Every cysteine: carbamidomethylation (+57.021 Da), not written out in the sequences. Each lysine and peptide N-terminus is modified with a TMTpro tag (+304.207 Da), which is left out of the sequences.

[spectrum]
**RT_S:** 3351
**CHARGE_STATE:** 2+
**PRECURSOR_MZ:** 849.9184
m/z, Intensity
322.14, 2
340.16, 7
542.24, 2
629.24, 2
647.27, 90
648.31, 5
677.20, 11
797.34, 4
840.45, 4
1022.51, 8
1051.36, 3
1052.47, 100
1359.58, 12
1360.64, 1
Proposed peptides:
1. GAEDYPDPPIPHS	90%
PTMs: only the fixed ones; Error: +0.1 ppm; Share of listed intensity explained: 98%; Backbone bonds with an ion: 5 of 12; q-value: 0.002
Peak annotations:
340.16 y3
647.27 y6
1022.51 y9
677.20 b4
840.45 b5
1052.47 b7
1359.58 b10
797.34 b12^2
322.14 y3-18
629.24 y6-18
648.31 y6 M+1
1360.64 b10 M+1

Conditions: The sample analysed here came from Homo sapiens. The study asks how extracellular matrix remodelling in heart failure changes the RNA-binding protein hnRNPC, its localisation to the sarcomeric Z-disk, and alternative splicing. The proteomics part uses hnRNPC immunoprecipitation and TMT-labelled quantitative proteomics. Proteins were subjected to digestion with trypsin. Recorded with CID fragmentation (instrument: Orbitrap Fusion Lumos). Expect fragment mass errors of up to 0.5 m/z.